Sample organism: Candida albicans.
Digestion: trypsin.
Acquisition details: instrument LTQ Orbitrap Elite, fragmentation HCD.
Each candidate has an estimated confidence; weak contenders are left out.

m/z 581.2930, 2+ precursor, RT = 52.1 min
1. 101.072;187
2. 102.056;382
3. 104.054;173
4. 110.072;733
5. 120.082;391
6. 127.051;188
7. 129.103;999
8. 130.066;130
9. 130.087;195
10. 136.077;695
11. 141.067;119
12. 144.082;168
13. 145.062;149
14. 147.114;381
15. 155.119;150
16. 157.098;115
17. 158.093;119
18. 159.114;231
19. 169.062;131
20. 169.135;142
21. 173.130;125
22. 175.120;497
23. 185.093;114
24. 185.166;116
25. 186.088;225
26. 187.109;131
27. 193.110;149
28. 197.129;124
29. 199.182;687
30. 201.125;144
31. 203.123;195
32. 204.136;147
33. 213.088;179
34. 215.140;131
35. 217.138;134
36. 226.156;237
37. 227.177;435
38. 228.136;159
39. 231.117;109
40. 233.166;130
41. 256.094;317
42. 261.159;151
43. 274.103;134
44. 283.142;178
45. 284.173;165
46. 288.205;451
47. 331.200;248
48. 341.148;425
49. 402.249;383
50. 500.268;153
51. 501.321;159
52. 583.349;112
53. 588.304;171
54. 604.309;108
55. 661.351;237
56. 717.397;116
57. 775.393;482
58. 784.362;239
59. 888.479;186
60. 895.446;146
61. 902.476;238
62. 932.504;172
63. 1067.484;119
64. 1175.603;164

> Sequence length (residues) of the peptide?
Its length is 11 residues.

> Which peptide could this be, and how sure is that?
- GSELNC(+57.02)VGGLR [confident]

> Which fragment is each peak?
y1+ (175.12) | y7+ (775.39) | y2+ (288.21) | y4+ (402.25) | imm E (102.06) | b3-H2O+ (256.09) | y6+ (661.35) | b2-H2O+ (127.05) | y8+ (888.48) | y5+ (501.32) | internal GGL (228.14) | b2+ (145.06) | b3+ (274.10) | y1-NH3+ (158.09)

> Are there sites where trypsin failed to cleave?
The peptide contains none.

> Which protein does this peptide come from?
histidinol-phosphate transaminase (HIS5, A0A1D8PL37), residues 354 to 364.